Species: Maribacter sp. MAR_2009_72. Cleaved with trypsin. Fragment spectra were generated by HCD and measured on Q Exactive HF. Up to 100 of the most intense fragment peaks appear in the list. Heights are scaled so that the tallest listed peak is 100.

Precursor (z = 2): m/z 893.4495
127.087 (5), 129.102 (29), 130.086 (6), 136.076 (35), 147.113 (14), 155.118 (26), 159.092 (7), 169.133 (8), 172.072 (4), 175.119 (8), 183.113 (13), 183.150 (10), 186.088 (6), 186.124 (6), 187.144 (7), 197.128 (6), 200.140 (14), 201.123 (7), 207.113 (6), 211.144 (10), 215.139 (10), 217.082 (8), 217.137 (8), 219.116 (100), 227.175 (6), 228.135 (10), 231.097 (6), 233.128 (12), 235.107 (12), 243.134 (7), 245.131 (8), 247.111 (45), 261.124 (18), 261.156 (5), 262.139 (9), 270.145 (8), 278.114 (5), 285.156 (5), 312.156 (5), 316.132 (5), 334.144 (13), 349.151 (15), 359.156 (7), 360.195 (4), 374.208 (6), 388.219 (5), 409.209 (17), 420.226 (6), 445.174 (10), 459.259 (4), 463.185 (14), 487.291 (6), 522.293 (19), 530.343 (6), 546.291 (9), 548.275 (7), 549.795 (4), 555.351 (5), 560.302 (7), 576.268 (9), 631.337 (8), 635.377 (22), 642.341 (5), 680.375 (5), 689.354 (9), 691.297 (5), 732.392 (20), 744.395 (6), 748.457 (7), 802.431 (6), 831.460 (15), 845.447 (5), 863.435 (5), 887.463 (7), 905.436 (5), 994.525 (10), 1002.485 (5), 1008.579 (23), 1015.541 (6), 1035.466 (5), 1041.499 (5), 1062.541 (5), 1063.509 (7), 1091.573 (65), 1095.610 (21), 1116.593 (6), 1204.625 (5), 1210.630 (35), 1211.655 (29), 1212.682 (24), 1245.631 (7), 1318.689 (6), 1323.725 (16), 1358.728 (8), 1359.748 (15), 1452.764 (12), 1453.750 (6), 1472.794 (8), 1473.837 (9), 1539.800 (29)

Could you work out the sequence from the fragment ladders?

Charge 2+ and m/z 893.4495 put the neutral mass of the precursor at 1784.884 Da.

y ions, from the C-terminus, starting at water plus a proton (19.018):
y1 147.113: +128.095 = K
y2 262.139: +115.026 = D
y3 409.209: +147.070 = F
y4 522.293: +113.084 = L/I
y5 635.377: +113.084 = L/I
y6 748.457: +113.080 = L/I
y8 1008.579: +260.122 = perhaps L/I + M(+15.99), or P + Y (order unknown)
y9 1095.610: +87.031 = S
y10 1210.630: +115.020 = D
y11 1323.725: +113.095 = L/I
y12 1452.764: +129.039 = E
y13 1539.800: +87.036 = S
From the end of the y ladder to the whole peptide (MH+): 246.09 = perhaps M(+15.99) + V (order unknown)

The b ladder begins at 1.007 (a proton) and is read from the N-terminus:
b2 247.111: +246.104 = perhaps M(+15.99) + V (order unknown)
b3 334.144: +87.033 = S
b4 463.185: +129.041 = E
b5 576.268: +113.083 = L/I
b6 691.297: +115.029 = D

So far the sequence reads {246.104}SELDS{260.122}LLLFDK, with masses in place of the unread parts. Each L may be isoleucine.

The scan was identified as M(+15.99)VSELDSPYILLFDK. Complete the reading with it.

The gap of 246.104 is M(+15.99)V, calculated 246.104.
The gap of 260.122 is PY, calculated 260.116.
Peptide mass: 1784.891 Da (calculated).

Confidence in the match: secure, 99%
Ions assigned: 129.10 = y1-H2O, 130.09 = y1-NH3, 136.08 = imm Y, 147.11 = y1, 183.11 = b2-CH4SO, 219.12 = a2, 247.11 = b2, 262.14 = y2, 270.15 = b3-CH4SO, 316.13 = b3-H2O, 334.14 = b3, 374.21 = int PYI, 409.21 = y3, 445.17 = b4-H2O, 463.19 = b4, 487.29 = int PYIL, 522.29 = y4, 548.28 = a5, 576.27 = b5, 635.38 = y5, 691.30 = b6, 748.46 = y6, 1008.58 = y8, 1095.61 = y9, 1210.63 = y10, 1323.73 = y11, 1452.76 = y12, 1539.80 = y13